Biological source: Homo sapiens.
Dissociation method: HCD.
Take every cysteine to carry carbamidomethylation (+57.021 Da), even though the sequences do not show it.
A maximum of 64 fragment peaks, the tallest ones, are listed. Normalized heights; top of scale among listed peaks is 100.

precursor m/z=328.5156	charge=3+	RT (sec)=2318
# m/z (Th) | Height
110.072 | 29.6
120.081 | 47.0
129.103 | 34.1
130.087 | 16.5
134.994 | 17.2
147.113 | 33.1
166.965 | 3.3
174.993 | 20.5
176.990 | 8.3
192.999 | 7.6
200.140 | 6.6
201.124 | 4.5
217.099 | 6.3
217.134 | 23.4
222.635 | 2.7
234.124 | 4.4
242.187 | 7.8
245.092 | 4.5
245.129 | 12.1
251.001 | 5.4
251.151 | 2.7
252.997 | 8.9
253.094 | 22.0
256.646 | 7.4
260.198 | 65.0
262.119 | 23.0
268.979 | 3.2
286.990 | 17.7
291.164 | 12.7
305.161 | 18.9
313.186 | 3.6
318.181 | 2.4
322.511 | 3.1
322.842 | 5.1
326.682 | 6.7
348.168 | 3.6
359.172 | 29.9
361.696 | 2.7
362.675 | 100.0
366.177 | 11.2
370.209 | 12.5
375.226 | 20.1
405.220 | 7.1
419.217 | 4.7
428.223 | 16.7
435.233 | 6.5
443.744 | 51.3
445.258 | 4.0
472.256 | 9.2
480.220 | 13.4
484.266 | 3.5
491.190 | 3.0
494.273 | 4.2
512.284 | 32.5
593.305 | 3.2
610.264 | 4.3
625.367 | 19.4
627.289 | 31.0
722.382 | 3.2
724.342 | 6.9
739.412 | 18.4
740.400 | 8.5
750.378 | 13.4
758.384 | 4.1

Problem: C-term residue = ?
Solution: Lysine, i.e. K.

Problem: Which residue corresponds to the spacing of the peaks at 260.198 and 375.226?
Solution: For a gap of 115.028, the match is aspartate (D), with residue mass 115.027.

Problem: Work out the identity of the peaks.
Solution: 147.11 is y1+ | 260.20 is y2+ | 375.23 is y3+ | 512.28 is y4+ | 256.65 is y4++ | 625.37 is y5+ | 313.19 is y5++ | 739.41 is y6+ | 370.21 is y6++ | 443.74 is y7++ | 245.13 is b2+ | 359.17 is b3+ | 472.26 is b4+ | 305.16 is b5++ | 724.34 is b6+ | 362.68 is b6++ | 419.22 is b7++ | 129.10 is y1-H2O+ | 130.09 is y1-NH3+ | 242.19 is y2-H2O+ | 494.27 is y4-H2O+ | 722.38 is y6-NH3+ | 361.70 is y6-NH3++ | 435.23 is y7-NH3++ | 217.13 is a2+ | 322.51 is p-H2O+++ | 322.84 is p-NH3+++ | 234.12 is int. FN-CO | 251.15 is int. IH | 253.09 is int. HD | 262.12 is int. FN | 366.18 is int. IHD | 480.22 is int. NIHD | 110.07 is immonium H | 120.08 is immonium F

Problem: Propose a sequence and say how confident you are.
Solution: PFNIHDLK
Probability: 99%

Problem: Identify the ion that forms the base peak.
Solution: m/z 362.675, ion b6++, the first 6 residues (PFNIHD), charge 2+.